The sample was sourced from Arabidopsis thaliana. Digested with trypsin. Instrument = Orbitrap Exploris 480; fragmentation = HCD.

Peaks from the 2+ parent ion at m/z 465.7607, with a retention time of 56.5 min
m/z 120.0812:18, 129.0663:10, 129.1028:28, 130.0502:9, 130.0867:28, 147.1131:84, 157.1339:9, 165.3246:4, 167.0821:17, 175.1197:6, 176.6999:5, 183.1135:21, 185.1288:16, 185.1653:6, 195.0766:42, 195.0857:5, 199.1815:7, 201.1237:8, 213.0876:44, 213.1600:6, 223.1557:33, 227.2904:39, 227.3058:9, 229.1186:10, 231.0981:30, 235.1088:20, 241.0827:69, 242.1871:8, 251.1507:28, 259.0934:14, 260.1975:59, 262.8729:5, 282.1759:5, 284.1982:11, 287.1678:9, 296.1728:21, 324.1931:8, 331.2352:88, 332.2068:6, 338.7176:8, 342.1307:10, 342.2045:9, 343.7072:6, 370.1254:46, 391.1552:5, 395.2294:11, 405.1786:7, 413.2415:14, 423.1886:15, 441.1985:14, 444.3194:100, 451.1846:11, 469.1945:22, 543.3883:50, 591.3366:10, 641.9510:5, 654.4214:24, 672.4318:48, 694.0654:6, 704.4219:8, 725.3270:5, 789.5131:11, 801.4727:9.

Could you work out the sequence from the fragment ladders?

The precursor's neutral mass is 929.507 Da, given m/z 465.7607 and charge 2+.

From the C-terminus, the y series, with water plus one proton (19.018) as its origin:
y1 147.1131: +128.0953 = K
y2 260.1975: +113.0844 = L/I
y3 331.2352: +71.0377 = A
y4 444.3194: +113.0842 = L/I
y5 543.3883: +99.0689 = V
y6 672.4318: +129.0435 = E
y7 801.4727: +129.0409 = E
Gap from the last y ion to MH+: 129.04 = E

Peptide match EEEVLALK; calc. mass 929.507 Da. The ladders do not distinguish L from I.

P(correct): 99%
Matched peaks: 147.1131: y1, 260.1975: y2, 331.2352: y3, 444.3194: y4, 543.3883: y5, 672.4318: y6, 801.4727: y7, 259.0934: b2, 129.1028: y1-H2O, 130.0867: y1-NH3, 242.1871: y2-H2O, 654.4214: y6-H2O, 241.0827: b2-H2O, 370.1254: b3-H2O, 469.1945: b4-H2O, 231.0981: a2, 157.1339: int LA-CO, 185.1288: int LA, 185.1653: int VL-CO, 201.1237: int EV-CO, 213.1600: int VL, 229.1186: int EV, 284.1982: int VLA, 324.1931: int EVL-H2O, 342.2045: int EVL, 413.2415: int EVLA